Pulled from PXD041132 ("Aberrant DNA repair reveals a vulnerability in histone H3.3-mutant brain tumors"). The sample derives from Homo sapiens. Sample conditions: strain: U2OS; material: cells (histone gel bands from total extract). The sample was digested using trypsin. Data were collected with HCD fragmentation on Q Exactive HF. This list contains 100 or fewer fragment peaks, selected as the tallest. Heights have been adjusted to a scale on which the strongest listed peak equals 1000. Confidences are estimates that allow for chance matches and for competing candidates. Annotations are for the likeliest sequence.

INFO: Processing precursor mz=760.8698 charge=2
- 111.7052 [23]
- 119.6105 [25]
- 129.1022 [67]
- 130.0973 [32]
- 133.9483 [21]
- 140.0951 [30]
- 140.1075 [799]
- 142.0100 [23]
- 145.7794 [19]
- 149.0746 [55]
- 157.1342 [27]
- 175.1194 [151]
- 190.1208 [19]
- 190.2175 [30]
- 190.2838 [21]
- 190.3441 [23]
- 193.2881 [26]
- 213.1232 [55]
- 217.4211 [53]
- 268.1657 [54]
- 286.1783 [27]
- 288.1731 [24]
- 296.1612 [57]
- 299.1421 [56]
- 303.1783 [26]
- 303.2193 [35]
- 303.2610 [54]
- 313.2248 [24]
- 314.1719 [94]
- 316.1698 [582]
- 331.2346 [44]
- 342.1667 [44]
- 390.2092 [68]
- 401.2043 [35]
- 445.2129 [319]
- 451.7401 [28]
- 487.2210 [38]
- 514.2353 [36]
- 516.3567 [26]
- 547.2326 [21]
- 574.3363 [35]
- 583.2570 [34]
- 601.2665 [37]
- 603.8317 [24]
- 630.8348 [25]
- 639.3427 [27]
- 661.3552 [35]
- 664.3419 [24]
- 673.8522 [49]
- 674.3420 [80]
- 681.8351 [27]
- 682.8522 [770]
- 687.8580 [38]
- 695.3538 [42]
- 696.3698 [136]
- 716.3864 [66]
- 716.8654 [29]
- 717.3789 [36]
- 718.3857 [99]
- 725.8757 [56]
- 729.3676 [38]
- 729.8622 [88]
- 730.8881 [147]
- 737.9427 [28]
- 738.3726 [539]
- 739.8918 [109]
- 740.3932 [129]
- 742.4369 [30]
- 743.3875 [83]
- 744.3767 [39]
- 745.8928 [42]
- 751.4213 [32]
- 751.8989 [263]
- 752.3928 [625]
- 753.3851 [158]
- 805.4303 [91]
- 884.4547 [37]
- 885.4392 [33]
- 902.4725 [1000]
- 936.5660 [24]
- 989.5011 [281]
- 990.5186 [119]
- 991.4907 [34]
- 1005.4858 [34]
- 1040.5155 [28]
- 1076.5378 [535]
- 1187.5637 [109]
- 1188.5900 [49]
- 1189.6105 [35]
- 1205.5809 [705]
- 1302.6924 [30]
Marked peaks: [(175.1194, "y1 +R"), (303.1783, "y2 +Q"), (390.2092, "y3 +S"), (574.3363, "y4 +K[Propionyl]"), (718.3857, "y6 +GS"), (902.4725, "y8 +PS"), (451.7401, "y8++"), (989.5011, "y9 +S"), (1076.5378, "y10 +S"), (1205.5809, "y11 +E"), (695.3538, "y12++ +K[Propionyl]"), (316.1698, "b2 +MK[Propionyl]"), (445.2129, "b3 +E"), (884.4547, "y8-H2O"), (885.4392, "y8-NH3"), (1187.5637, "y11-H2O"), (299.1421, "b2-NH3"), (514.2353, "b4-H2O"), (601.2665, "b5-H2O"), (288.1731, "a2"), (286.1783, "internal K[Propionyl]E-CO"), (296.1612, "internal K[Propionyl]E-H2O"), (314.1719, "internal K[Propionyl]E"), (401.2043, "internal K[Propionyl]ES")]
Likeliest peptide: MK[Propionyl]ESSPSGSK[Propionyl]SQR
Confidence in the match: probable, 90%
Close rivals: none in contention
Modifications: propionylation on K2 and propionylation on K10; Molecular formula: C61H105N19O24S; Precursor error: -3.3 ppm; Explained intensity: 43%; Bonds covered: 10 of 12; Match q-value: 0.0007; Measured neutral mass: 1519.725 Da